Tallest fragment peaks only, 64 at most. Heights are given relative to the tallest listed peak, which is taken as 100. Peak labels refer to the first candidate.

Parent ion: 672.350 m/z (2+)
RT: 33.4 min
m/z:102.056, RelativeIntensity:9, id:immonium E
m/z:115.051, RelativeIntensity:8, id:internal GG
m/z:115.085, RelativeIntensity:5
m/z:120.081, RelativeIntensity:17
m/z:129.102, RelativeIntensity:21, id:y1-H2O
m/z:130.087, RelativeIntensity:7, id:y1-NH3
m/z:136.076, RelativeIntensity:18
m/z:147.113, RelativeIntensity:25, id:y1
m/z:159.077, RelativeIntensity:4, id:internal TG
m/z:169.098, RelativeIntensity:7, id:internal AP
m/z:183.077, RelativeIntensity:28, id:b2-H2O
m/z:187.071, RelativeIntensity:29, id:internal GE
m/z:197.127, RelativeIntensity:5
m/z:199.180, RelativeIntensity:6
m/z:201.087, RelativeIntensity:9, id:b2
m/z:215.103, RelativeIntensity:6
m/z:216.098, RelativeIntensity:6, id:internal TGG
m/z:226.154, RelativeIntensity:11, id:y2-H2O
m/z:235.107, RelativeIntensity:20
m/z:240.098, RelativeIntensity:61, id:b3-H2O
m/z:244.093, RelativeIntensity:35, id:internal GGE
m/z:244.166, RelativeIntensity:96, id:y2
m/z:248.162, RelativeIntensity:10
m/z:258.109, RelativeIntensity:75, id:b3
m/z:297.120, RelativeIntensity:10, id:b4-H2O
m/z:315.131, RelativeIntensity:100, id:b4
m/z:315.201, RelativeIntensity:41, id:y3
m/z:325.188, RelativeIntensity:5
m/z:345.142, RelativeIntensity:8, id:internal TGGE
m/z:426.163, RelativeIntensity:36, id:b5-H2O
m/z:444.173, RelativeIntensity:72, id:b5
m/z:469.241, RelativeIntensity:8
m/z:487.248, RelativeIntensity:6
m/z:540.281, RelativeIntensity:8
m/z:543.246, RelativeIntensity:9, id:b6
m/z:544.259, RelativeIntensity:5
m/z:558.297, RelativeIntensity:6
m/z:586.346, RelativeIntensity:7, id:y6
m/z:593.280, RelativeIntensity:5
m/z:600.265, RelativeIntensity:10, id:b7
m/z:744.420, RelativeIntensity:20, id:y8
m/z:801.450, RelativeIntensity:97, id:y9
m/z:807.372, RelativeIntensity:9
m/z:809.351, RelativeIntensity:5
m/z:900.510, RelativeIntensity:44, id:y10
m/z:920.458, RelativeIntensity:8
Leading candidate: [+27.9949]-ATGGEVGASSALAPK (probable, 90%)
Calculated monoisotopic mass: 1342.6729 Da
Bonds covered: 10 of 14
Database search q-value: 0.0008
Protein: 60S ribosomal protein L12 (SMACR_04007, A0A8S8ZKE5)
Protein positions: 17-31

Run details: The sample derives from Sordaria macrospora. Conditions of this sample: genotype: wild type; medium: SWG medium. Digestion was done with trypsin. Acquisition details: instrument Q Exactive HF, fragmentation HCD.